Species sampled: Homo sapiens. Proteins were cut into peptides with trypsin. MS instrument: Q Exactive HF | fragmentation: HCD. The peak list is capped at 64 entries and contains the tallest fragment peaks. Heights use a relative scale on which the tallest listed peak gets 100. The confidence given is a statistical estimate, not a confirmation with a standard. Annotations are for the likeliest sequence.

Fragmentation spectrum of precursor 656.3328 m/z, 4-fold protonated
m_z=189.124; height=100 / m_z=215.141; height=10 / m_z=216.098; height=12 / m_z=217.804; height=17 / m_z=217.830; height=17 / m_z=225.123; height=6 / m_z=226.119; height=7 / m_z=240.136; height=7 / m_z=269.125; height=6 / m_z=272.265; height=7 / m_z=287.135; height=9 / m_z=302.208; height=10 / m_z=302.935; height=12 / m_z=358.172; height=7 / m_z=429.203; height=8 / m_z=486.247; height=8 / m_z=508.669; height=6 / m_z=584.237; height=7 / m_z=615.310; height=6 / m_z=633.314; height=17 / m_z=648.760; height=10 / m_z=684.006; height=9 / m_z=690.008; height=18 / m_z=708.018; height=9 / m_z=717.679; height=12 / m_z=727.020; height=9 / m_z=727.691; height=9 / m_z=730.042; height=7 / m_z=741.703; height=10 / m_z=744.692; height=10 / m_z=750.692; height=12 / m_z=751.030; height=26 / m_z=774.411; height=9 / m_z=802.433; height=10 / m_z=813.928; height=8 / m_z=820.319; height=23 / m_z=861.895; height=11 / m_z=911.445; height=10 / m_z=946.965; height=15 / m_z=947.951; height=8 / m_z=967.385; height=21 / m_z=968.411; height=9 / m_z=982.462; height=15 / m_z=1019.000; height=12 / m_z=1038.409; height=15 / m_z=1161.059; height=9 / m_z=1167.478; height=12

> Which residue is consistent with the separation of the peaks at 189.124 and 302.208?
Here the gap is 113.084, a match for leucine or isoleucine (L/I) with its residue mass of 113.084.

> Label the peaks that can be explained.
y2 189.124, internal-SQ 216.098, internal-ASQ-H2O 269.125, internal-ASQ 287.135, y3 302.208, internal-AASQ 358.172, b10^2 584.237, b11^2 648.760, b20^3 727.020, b21^3 750.692, b21^3 M+1 751.030, y22^3 774.411, b7 820.319, b15^2 861.895, b16^2 911.445, b17^2 946.965, b8 967.385, b18^2 982.462, b9 1038.409, b22^2 1161.059, b10 1167.478

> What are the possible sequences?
{"ADDKETC[Carbamidomethyl]FAEEGKKLVAASQAALGL": "99%"}

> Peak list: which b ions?
b7, b8, b9, b10, b11, b15, b16, b17, b18, b20, b21 and b22.

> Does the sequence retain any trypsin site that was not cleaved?
The enzyme failed to cut after K4, K13 and K14, giving a count of 3.

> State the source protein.
Albumin (ALB, P02768), residues 585 to 609.

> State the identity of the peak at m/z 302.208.
m/z 302.208 is labelled y3, which refers to the last 3 residues (LGL), charge 1+.